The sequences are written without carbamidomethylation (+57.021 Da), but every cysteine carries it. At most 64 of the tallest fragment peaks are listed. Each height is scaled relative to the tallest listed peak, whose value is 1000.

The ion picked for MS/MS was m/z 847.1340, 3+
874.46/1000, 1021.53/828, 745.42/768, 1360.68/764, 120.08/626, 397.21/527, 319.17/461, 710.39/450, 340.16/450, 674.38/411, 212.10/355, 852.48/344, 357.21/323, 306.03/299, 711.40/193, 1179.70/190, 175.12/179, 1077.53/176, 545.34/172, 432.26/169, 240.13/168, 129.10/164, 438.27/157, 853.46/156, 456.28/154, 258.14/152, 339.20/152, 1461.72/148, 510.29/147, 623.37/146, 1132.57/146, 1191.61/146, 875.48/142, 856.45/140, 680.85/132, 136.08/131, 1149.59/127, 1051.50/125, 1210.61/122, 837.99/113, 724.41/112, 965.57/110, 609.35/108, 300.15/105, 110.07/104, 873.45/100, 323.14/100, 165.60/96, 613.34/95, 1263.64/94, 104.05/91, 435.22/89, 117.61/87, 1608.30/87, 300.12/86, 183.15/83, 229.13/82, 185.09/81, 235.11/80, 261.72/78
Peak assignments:
120.08 immonium F
175.12 y1
212.10 internal PN
240.13 b2-H2O
258.14 b2
300.15 internal LAD
319.17 y3
339.20 b3-H2O
340.16 internal PNQ
357.21 b3
397.21 internal PLAD
432.26 y4
438.27 b4-H2O
456.28 b4
510.29 internal PLADI
545.34 y5
623.37 internal PLADII
674.38 y6
680.85 y12^2+
745.42 y7
852.48 b8
856.45 y8-H2O
874.46 y8
965.57 b9
1021.53 y9
1132.57 y10-NH3
1149.59 y10
1179.70 b11
1263.64 y11
1360.68 y12
1461.72 y13
Possible identities:
- EKVVPLADIITPNQFEAELLSGR - secure
Formula: C114H187N29O36; Calculated mass: 2538.3694 Da; Precursor mass error: +4.3 ppm; Explained intensity: 72%; Protein: Pyridoxal kinase (PDXK, O00764); Location: 138-160; Species: Homo sapiens; Precursor neutral mass: 2538.380 Da

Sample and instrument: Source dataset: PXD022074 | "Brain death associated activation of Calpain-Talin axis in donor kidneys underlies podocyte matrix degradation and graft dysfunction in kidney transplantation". Species: Homo sapiens. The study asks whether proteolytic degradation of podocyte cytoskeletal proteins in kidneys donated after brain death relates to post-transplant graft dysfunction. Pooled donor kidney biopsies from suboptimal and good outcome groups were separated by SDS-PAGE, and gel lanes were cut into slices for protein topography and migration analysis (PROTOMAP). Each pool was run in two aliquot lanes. Conditions of this sample: run type: fraction series; material: kidney cortex biopsy, pooled; fraction: gel slice 16. Proteins were subjected to digestion with trypsin. Instrument used: Q Exactive HF.